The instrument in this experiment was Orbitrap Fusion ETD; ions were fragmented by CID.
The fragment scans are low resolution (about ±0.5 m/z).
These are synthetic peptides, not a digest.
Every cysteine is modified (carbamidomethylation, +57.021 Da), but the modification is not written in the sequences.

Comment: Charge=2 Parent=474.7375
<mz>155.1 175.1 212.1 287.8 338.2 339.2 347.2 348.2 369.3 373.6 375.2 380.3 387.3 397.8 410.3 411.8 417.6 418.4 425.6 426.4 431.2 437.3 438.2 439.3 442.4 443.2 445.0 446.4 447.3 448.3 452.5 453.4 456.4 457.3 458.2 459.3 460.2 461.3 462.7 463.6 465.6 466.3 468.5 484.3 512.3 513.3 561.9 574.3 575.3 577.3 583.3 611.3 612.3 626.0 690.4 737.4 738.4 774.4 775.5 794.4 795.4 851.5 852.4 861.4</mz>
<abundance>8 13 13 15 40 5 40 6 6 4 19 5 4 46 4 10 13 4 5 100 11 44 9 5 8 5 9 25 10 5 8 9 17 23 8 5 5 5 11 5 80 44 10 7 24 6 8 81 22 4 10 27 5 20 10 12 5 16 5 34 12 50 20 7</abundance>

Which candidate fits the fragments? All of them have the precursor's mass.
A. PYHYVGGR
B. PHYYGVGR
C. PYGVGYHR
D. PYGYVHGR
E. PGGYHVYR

Answer: E (PGGYHVYR).

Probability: 0.99
Marked peaks:
y7++: 426.4
y4: 574.3
precursor-H2O++: 465.6
y7: 851.5
y6++: 397.8
y3: 437.3
y2: 338.2
y6: 794.4
b6: 611.3
b5: 512.3
y4 M+1: 575.3
y7 M+1: 852.4
b4: 375.2
b7: 774.4
y4++: 287.8
y1: 175.1
b3: 212.1
y5: 737.4
y6 M+1: 795.4
a6: 583.3
y3 M+1: 438.2
b2: 155.1
a5: 484.3
y5++: 369.3
b5 M+1: 513.3
b7 M+1: 775.5
b6 M+1: 612.3
y5 M+1: 738.4